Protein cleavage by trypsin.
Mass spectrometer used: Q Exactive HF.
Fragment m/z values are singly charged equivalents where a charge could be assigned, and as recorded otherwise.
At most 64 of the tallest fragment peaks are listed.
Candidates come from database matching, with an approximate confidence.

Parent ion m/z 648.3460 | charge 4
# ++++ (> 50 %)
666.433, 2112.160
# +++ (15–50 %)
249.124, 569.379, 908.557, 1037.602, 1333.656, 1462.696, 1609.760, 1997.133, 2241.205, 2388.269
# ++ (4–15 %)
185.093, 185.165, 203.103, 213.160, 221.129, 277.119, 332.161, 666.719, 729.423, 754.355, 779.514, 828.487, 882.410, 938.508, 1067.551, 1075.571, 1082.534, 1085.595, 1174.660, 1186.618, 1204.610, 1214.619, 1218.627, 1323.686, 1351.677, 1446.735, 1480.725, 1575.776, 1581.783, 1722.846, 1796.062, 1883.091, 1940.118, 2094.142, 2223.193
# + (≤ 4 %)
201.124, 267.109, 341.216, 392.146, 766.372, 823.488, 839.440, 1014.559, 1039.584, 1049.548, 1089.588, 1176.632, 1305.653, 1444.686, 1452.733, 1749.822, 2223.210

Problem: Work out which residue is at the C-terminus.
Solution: Residue: arginine (R).

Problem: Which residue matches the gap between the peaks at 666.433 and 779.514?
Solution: Between the peaks lies a gap of 113.081, matching leucine or isoleucine (L/I), for which the residue mass is 113.084.

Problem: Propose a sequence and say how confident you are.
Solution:
1. TTFEDGGSGLRPVVHEELPPLLAR - 0.99

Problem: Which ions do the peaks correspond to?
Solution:
185.093 b2-H2O
203.103 b2
221.129 internal-TF-CO
249.124 internal-TF
267.109 internal-HE
277.119 internal-FE
332.161 b3-H2O
392.146 internal-FED
569.379 y5
666.433 y6
779.514 y7
908.557 y8
1037.602 y9
1174.660 y10
1796.062 y16
1883.091 y17
1940.118 y18
1997.133 y19
2094.142 y20-H2O
2112.160 y20
2223.193 y21-H2O
2241.205 y21
2388.269 y22